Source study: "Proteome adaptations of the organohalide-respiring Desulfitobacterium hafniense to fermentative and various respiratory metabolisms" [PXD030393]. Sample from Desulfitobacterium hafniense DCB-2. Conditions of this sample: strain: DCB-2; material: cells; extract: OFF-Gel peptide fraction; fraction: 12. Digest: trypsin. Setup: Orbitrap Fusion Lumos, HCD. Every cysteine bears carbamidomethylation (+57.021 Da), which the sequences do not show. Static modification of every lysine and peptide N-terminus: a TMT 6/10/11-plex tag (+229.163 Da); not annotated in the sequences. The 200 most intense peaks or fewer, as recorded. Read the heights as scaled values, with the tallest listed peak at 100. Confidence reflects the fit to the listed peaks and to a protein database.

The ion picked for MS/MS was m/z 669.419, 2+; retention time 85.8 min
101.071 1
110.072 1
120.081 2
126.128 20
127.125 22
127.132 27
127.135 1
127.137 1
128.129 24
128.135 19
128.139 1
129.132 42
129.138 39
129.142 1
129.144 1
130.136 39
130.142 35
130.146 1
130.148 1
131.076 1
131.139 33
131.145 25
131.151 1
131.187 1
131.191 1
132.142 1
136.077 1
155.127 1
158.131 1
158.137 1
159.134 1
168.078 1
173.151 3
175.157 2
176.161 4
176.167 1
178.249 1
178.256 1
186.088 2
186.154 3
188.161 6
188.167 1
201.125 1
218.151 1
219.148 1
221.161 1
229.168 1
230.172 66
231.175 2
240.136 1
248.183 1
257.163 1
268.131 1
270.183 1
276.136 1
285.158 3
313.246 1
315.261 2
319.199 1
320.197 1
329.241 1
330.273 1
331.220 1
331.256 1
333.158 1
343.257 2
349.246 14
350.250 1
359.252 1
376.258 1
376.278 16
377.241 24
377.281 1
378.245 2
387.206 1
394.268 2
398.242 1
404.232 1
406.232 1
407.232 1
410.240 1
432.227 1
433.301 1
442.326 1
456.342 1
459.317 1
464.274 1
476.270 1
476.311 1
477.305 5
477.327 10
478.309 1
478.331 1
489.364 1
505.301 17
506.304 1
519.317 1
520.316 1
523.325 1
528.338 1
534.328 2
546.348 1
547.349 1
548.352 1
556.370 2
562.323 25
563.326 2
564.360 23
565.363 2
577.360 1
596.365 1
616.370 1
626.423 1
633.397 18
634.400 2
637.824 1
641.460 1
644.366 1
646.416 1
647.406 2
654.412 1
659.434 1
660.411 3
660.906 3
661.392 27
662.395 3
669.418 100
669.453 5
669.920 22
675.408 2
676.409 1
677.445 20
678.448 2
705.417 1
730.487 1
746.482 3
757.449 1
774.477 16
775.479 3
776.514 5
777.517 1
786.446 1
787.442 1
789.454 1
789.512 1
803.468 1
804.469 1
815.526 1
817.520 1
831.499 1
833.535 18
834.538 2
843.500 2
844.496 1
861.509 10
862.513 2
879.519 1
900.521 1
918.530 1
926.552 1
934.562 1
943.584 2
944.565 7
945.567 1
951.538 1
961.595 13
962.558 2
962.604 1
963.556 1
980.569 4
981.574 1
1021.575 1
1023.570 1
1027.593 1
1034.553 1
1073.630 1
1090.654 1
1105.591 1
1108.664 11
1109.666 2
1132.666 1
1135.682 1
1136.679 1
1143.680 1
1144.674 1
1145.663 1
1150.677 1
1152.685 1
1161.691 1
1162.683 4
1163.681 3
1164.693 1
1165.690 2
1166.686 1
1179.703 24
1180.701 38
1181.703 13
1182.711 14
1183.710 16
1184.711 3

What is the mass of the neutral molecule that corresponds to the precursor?
First m/z − 1.00728, then × 2: 1336.823 Da.

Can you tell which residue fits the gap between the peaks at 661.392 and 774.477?
The gap equals 113.085 and corresponds to leucine or isoleucine (L/I), which has a residue mass of 113.084.

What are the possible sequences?
FQGVLSTK
Conf.: 99%

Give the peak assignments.
101.071 (imm Q), 120.081 (imm F), 126.128 (reporter ion), 127.125 (reporter ion), 127.132 (reporter ion), 127.135 (reporter ion), 127.137 (reporter ion), 128.129 (reporter ion), 128.135 (reporter ion), 128.139 (reporter ion), 129.132 (reporter ion), 129.138 (reporter ion), 129.142 (reporter ion), 129.144 (reporter ion), 130.136 (reporter ion), 130.142 (reporter ion), 130.146 (reporter ion), 130.148 (reporter ion), 131.139 (reporter ion), 131.145 (reporter ion), 131.151 (reporter ion), 186.088 (int(QG)), 201.125 (int(LS)), 230.172 (tag ion), 231.175 (tag ion isotope), 270.183 (int(GVL)), 285.158 (int(QGV)), 349.246 (a1), 350.250 (a1 isotope), 359.252 (y1-NH3), 376.278 (y1), 377.241 (b1), 377.281 (y1 isotope), 378.245 (b1 isotope), 398.242 (int(QGVL)), 459.317 (y2-H2O), 477.305 (a2), 477.327 (y2), 478.309 (a2 isotope), 478.331 (y2 isotope), 505.301 (b2), 506.304 (b2 isotope), 534.328 (a3), 546.348 (y3-H2O), 562.323 (b3), 563.326 (b3 isotope), 564.360 (y3), 565.363 (y3 isotope), 633.397 (a4), 634.400 (a4 isotope), 644.366 (b4-NH3), 659.434 (y4-H2O), 660.411 (p-H2O++), 660.906 (p-NH3++), 661.392 (b4), 662.395 (b4 isotope), 669.418 (p++), 669.920 (p++ isotope), 677.445 (y4), 678.448 (y4 isotope), 746.482 (a5), 757.449 (b5-NH3), 774.477 (b5), 775.479 (b5 isotope), 776.514 (y5), 777.517 (y5 isotope), 815.526 (y6-H2O), 833.535 (y6), 834.538 (y6 isotope), 843.500 (b6-H2O), 844.496 (b6-H2O isotope), 861.509 (b6), 862.513 (b6 isotope), 934.562 (a7), 943.584 (y7-H2O), 944.565 (y7-NH3), 945.567 (y7-NH3 isotope), 961.595 (y7), 962.558 (b7), 962.604 (y7 isotope), 963.556 (b7 isotope)